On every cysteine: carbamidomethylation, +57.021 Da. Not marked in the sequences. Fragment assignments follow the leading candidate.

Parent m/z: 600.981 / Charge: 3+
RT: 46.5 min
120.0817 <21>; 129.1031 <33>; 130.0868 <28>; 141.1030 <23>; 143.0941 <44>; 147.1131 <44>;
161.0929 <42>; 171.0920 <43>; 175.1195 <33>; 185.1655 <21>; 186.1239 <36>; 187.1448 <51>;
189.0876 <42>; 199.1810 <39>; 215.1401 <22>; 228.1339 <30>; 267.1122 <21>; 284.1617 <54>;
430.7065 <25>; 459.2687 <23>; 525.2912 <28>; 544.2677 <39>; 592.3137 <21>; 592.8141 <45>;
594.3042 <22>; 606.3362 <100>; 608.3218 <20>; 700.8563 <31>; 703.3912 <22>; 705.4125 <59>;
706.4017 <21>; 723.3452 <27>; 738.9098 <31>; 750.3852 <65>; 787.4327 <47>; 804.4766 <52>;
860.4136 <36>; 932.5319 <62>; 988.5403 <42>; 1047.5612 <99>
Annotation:
mz,ion
175.1195,y1+
459.2687,y4+
606.3362,y5+
705.4125,y6+
804.4766,y7+
932.5319,y8+
1047.5612,y9+
592.8141,y10++
700.8563,y12++
750.3852,y13++
189.0876,b2+
284.1617,b3-H2O+
161.0929,a2+
187.1448,internal-TI-CO
215.1401,internal-TI
228.1339,internal-QV
267.1122,internal-EH
120.0817,imm F
Proposed peptide: STIVSEHN[+0.9840]QVVFNVAR (confident, 98%)
Mods: deamidation on N8
Formula: C78H125N23O26
Explained intensity: 55%
Bond coverage: 11 of 15
From protein: Large ribosomal subunit protein uL23 (rplW, Q57CR0)
Location: 19-34
Observed mass: 1799.921 Da
Residues whose order the peaks leave open: S1-T2, S5-E6, N13-A15

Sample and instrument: Organism(s): Brucella abortus. Experimental condition: strain: 104-M; material: cells. Proteins were subjected to digestion with trypsin. For these measurements the instrument was Q Exactive.